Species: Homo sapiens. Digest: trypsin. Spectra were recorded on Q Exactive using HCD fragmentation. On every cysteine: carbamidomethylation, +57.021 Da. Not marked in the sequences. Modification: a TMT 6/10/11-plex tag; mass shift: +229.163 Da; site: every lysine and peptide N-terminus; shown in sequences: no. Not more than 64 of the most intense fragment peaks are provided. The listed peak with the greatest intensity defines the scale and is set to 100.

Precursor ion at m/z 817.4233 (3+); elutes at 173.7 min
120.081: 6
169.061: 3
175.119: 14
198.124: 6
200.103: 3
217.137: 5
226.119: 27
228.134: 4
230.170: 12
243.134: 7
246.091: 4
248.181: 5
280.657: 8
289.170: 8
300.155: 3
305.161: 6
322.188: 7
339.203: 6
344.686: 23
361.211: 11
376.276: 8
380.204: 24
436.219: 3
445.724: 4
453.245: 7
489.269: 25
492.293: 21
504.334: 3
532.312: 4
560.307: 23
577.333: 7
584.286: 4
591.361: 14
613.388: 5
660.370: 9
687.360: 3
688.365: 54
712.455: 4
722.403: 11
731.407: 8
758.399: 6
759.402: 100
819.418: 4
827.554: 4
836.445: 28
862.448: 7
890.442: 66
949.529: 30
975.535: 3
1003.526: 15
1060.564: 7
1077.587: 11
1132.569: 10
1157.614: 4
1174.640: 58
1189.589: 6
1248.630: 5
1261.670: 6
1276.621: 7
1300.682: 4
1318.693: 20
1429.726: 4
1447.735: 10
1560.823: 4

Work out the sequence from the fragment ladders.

Precursor m/z 817.4233 at 3+ works out to 2449.248 Da neutral mass.

y ladder (C-terminus first), start = water + proton (19.018):
y1 175.119: +156.101 = R
y2 322.188: +147.069 = F
y4 492.293: +170.105 = a gap that could be A + V, or G + L/I
y5 591.361: +99.068 = V
y6 722.403: +131.042 = M
y7 836.445: +114.042 = N
y8 949.529: +113.084 = L/I
y9 1077.587: +128.058 = Q
y10 1174.640: +97.053 = P
y11 1261.670: +87.030 = S
y12 1318.693: +57.023 = G
y13 1447.735: +129.042 = E
y14 1560.823: +113.088 = L/I
Going from the last y ion to the whole peptide (MH+): 889.43 = a gap of unknown composition

b series from the N-terminal end, starting value H+ (1.007):
b1 361.211: +360.204 = M with the terminal +229.16
b2 489.269: +128.058 = Q
b3 560.307: +71.038 = A
b4 688.365: +128.058 = Q
b5 759.402: +71.037 = A
b6 890.442: +131.040 = M
b7 1003.526: +113.084 = L/I
b8 1132.569: +129.043 = E
b9 1189.589: +57.020 = G
b10 1276.621: +87.032 = S

These singly charged ions give only part of the sequence: MQAQAMLEGSPQLNMV<170.105>FR. Read L as L or I.

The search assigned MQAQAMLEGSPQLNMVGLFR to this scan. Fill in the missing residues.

170.105 = GL (calculated 170.106)
Total: 2449.248 Da calculated, 2449.248 Da from the precursor.

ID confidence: 0.99
Annotation: 759.40 b5+, 890.44 b6+, 1174.64 y10+, 688.37 b4+, 949.53 y8+, 836.45 y7+, 226.12 internal PQ, 489.27 b2+, 560.31 b3+, 492.29 y4+, 1318.69 y12+, 1003.53 b7+, 591.36 y5+, 175.12 y1+, 230.17 whole tag, 1077.59 y9+, 722.40 y6+, 361.21 b1+, 1447.74 y13+, 1132.57 b8+, 660.37 a4+, 731.41 a5+, 243.13 internal LE, 1276.62 b10+, 1060.56 y9-NH3+, 453.25 internal PQLN, 322.19 y2+, 862.45 a6+, 120.08 immonium F, 1261.67 y11+, 1189.59 b9+, 305.16 y2-NH3+, 339.20 internal PQL, 198.12 internal PQ-CO, 1248.63 a10+, 532.31 a3+, 228.13 internal LN, 1300.68 y12-H2O+, 584.29 internal PQLNM, 1560.82 y14+, 819.42 y7-NH3+, 1429.73 y13-H2O+, 1157.61 y10-NH3+, 246.09 internal NM, 300.16 internal LEG, 975.54 a7+, 200.10 internal QA